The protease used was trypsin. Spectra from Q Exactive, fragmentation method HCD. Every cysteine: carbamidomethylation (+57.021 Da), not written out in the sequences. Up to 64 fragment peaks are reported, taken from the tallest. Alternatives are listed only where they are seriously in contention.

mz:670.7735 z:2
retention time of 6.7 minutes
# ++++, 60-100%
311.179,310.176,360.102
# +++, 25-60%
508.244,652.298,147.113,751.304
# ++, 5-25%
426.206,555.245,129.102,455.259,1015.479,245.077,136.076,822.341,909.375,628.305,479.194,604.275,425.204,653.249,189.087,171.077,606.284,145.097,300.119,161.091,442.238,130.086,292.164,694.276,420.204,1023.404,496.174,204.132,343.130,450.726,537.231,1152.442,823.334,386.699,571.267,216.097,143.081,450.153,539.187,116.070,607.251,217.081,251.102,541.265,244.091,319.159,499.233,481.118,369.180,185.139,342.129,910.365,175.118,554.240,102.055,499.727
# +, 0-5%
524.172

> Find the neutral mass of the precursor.
1339.532 Da, where the mass equals 2 times (m/z − 1.00728).

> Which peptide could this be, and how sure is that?
STENSAGSQGCDK
ID confidence: 99%
Also possible: nothing close

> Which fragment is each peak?
| m/z | ion |
|---|---|
| 102.055 | immonium E |
| 129.102 | y1-H2O |
| 130.086 | y1-NH3 |
| 147.113 | y1 |
| 161.091 | a2 |
| 171.077 | b2-H2O |
| 189.087 | b2 |
| 216.097 | internal-SAG |
| 300.119 | b3-H2O |
| 479.194 | y4 |
| 607.251 | y5 |
| 694.276 | y6 |
| 751.304 | y7 |
| 822.341 | y8 |
| 909.375 | y9 |
| 1023.404 | y10 |

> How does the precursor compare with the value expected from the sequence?
theoretical_mz=670.7728; error=+1.1 ppm.